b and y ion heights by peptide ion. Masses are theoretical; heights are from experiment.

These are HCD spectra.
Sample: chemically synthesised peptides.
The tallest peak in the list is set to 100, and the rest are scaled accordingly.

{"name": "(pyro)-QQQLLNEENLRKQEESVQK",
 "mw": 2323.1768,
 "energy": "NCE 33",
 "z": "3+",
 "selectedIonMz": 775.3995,
 "peak_list": [[147.113, 8, "y1"], [240.098, 43, "b2"], [275.171, 11, "y2"], [368.156, 100, "b3"], [374.240, 4, "y3"], [461.272, 8, "y4"], [481.241, 17, "b4"], [566.309, 3, "y9++"], [590.314, 4, "y5"], [594.325, 2, "b5"], [622.852, 2, "y10++"], [679.873, 4, "y11++"], [719.357, 2, "y6"], [744.394, 8, "y12++"], [808.916, 9, "y13++"], [865.937, 34, "y14++"], [922.479, 31, "y15++"], [975.511, 2, "y8"], [979.021, 13, "y16++"]]}

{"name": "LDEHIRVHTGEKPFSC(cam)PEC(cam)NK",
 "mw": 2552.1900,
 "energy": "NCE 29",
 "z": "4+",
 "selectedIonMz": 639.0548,
 "peak_list": [[147.113, 25, "y1"], [229.118, 25, "b2"], [324.145, 12, "y5++"], [404.160, 12, "y6++"], [421.186, 12, "y3"], [495.220, 25, "b4"], [500.770, 25, "b8++"], [553.958, 25, "b14+++"], [569.736, 25, "y9++"], [636.312, 38, "b16+++"], [644.326, 12, "b11++"], [647.282, 100, "y5"], [649.305, 38, "y16+++"], [687.000, 38, "y17+++"], [708.373, 38, "b12++"], [732.686, 38, "y18+++"], [775.700, 38, "y19+++"], [777.340, 25, "y13++"], [807.312, 25, "y6"], [814.043, 62, "y20+++"], [894.344, 25, "y7"], [953.965, 12, "b16++"], [1138.466, 38, "y9"]]}

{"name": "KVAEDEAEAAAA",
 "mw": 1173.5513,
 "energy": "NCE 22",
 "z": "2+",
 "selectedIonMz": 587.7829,
 "peak_list": [[161.092, 31, "y2"], [232.129, 8, "y3"], [303.166, 3, "y4"], [428.250, 3, "b4"], [432.209, 2, "y5"], [436.703, 3, "b8++"], [472.222, 53, "b9++"], [507.741, 100, "b10++"], [543.259, 53, "b11++"], [672.320, 2, "b6"], [743.357, 3, "b7"], [872.400, 13, "b8"], [943.437, 30, "b9"], [1014.474, 67, "b10"], [1085.511, 2, "b11"]]}

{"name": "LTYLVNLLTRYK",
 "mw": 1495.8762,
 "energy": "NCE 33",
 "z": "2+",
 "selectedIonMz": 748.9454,
 "peak_list": [[147.113, 5, "y1"], [215.139, 19, "b2"], [310.176, 7, "y2"], [378.202, 43, "b3"], [454.272, 3, "y7++"], [466.277, 9, "y3"], [491.286, 18, "b4"], [503.806, 7, "y8++"], [560.348, 10, "y9++"], [567.325, 23, "y4"], [590.355, 5, "b5"], [641.880, 28, "y10++"], [680.409, 38, "y5"], [692.403, 17, "y11++"], [704.398, 3, "b6"], [793.493, 24, "y6"], [817.482, 3, "b7"], [907.536, 100, "y7"], [1006.604, 78, "y8"], [1119.688, 33, "y9"], [1187.715, 4, "b10"], [1282.752, 22, "y10"], [1350.778, 2, "b11"], [1383.799, 4, "y11"]]}

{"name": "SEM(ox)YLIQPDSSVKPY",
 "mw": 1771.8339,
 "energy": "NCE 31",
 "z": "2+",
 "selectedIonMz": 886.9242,
 "peak_list": [[182.081, 2, "y1"], [217.082, 13, "b2"], [279.134, 96, "y2"], [364.117, 100, "b3"], [407.229, 57, "y3"], [506.297, 4, "y4"], [527.181, 63, "b4"], [593.329, 4, "y5"], [640.265, 53, "b5"], [680.361, 13, "y6"], [753.349, 15, "b6"], [795.388, 3, "y7"], [881.407, 4, "b7"], [892.441, 65, "y8"], [1020.500, 16, "y9"], [1133.584, 28, "y10"], [1246.668, 12, "y11"], [1409.731, 9, "y12"]]}

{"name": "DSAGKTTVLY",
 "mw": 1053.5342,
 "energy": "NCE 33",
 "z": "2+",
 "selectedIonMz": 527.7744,
 "peak_list": [[182.081, 100, "y1"], [203.066, 13, "b2"], [274.103, 3, "b3"], [295.165, 34, "y2"], [331.125, 3, "b4"], [459.220, 8, "b5"], [560.267, 10, "b6"], [661.315, 33, "b7"], [760.384, 60, "b8"], [781.445, 9, "y7"], [852.483, 6, "y8"], [873.468, 13, "b9"]]}

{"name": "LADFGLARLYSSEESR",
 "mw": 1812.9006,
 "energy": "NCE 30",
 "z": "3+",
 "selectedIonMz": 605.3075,
 "peak_list": [[175.119, 3, "y1"], [185.128, 17, "b2"], [262.151, 5, "y2"], [300.155, 15, "b3"], [391.194, 2, "y3"], [563.778, 2, "y9++"], [599.297, 9, "y10++"], [607.268, 2, "y5"], [655.839, 7, "y11++"], [684.349, 46, "y12++"], [694.300, 5, "y6"], [757.884, 41, "y13++"], [815.397, 100, "y14++"], [850.916, 53, "y15++"], [857.364, 2, "y7"], [970.448, 2, "y8"]]}

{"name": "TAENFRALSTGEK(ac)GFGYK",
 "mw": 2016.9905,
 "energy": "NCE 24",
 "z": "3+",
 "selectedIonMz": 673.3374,
 "peak_list": [[147.113, 4, "y1"], [173.092, 22, "b2"], [302.135, 4, "b3"], [310.176, 3, "y2"], [367.198, 3, "y3"], [371.200, 3, "y6++"], [395.696, 4, "b7++"], [435.721, 1, "y7++"], [452.238, 6, "b8++"], [464.232, 5, "y8++"], [495.754, 1, "b9++"], [514.266, 1, "y4"], [514.756, 10, "y9++"], [546.278, 1, "b10++"], [558.272, 5, "y10++"], [571.287, 11, "y5"], [724.362, 3, "b13++"], [728.383, 5, "y13++"], [741.393, 7, "y6"], [790.384, 5, "b7"], [801.917, 9, "y14++"], [858.939, 29, "y15++"], [870.436, 4, "y7"], [903.468, 10, "b8"], [923.460, 100, "y16++"], [927.457, 16, "y8"], [958.979, 15, "y17++"], [990.500, 6, "b9"], [1028.505, 7, "y9"], [1091.548, 4, "b10"], [1115.537, 13, "y10"]]}

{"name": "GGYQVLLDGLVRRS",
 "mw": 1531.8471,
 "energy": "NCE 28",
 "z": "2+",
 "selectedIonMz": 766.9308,
 "peak_list": [[262.151, 6, "y2"], [278.114, 5, "b3"], [406.172, 14, "b4"], [505.241, 17, "b5"], [514.814, 2, "y9++"], [564.348, 2, "y10++"], [618.325, 21, "b6"], [628.378, 2, "y11++"], [687.426, 100, "y6"], [709.909, 5, "y12++"], [714.410, 22, "b13++"], [731.409, 15, "b7"], [738.420, 5, "y13++"], [802.453, 4, "y7"], [846.436, 29, "b8"], [1028.621, 2, "y9"], [1127.690, 2, "y10"], [1271.711, 2, "b12"]]}

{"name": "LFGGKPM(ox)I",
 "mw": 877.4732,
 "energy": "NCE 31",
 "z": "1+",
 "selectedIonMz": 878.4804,
 "peak_list": [[261.160, 12, "b2"], [279.137, 11, "y2"], [318.181, 15, "b3"], [375.203, 23, "b4"], [376.190, 100, "y3"], [503.298, 48, "b5"], [504.285, 7, "y4"], [600.350, 11, "b6"], [618.328, 8, "y6"], [747.386, 6, "b7"], [765.396, 12, "y7"]]}

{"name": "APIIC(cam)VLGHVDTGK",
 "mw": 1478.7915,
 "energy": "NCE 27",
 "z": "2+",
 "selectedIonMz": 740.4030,
 "peak_list": [[169.097, 40, "b2"], [204.134, 20, "y2"], [282.181, 80, "b3"], [305.182, 50, "y3"], [395.265, 40, "b4"], [420.209, 30, "y4"], [519.277, 20, "y5"], [555.296, 20, "b5"], [599.816, 50, "y11++"], [654.364, 30, "b6"], [656.336, 40, "y6"], [704.884, 80, "y13++"], [713.358, 90, "y7"], [767.448, 20, "b7"], [826.442, 60, "y8"], [925.510, 40, "y9"], [1060.597, 10, "b10"], [1085.541, 100, "y10"], [1175.624, 30, "b11"], [1198.625, 60, "y11"], [1311.709, 20, "y12"]]}

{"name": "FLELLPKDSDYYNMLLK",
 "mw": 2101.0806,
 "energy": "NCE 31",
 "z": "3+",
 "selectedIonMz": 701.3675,
 "peak_list": [[147.113, 3, "y1"], [261.160, 25, "b2"], [390.202, 16, "b3"], [503.286, 7, "b4"], [616.370, 2, "b5"], [695.340, 3, "y11++"], [743.866, 100, "y12++"], [800.408, 25, "y13++"], [856.950, 4, "y14++"], [921.471, 8, "y15++"], [978.013, 2, "y16++"], [978.495, 1, "b16++"], [1389.672, 3, "y11"], [1486.725, 13, "y12"]]}